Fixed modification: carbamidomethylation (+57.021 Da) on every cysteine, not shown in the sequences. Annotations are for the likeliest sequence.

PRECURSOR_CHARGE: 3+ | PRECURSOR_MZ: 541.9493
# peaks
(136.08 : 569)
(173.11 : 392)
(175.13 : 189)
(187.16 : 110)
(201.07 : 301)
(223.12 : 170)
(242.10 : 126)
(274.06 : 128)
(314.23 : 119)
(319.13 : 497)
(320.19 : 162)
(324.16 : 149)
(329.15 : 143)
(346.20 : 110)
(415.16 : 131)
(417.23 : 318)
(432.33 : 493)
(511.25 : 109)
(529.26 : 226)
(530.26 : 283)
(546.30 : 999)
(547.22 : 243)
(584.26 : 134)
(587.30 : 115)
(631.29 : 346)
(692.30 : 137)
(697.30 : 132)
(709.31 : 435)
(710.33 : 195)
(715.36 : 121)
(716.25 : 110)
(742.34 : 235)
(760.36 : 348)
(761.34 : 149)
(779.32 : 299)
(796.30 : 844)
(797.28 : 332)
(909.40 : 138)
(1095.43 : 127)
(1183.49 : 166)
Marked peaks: {"y1": 175.13, "y3": 319.13, "y4": 432.33, "y5": 546.30, "y6": 709.31, "y7": 796.30, "y8": 909.40, "y10": 1095.43, "b2": 201.07, "b3": 314.23, "b5": 529.26, "b7": 715.36, "y6-NH3": 692.30, "y7-NH3": 779.32, "b7-H2O": 697.30, "a2": 173.11, "y4-NH3 or b8^2": 415.16, "imm(Y)": 136.08, "y5 iso1": 547.22, "y6 iso1": 710.33, "y7 iso1": 797.28}
ID: SLLQSGEISYNLGSR - 99%
Modified residues: none | Chemical formula: C69H114N20O25 | Bond coverage: 10 of 14 | Precursor neutral mass: 1622.826 Da | Stretches of unproven order: S1-L2, Q4-S5, G6-E7, G13-S14

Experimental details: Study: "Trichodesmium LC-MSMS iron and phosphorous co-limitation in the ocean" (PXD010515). Sample organism: Trichodesmium erythraeum IMS101. Sample details: strain: IMS101. Proteins were digested with trypsin. Acquisition instrument: Orbitrap Fusion. Low-resolution MS/MS; allow 0.5 m/z on fragment masses.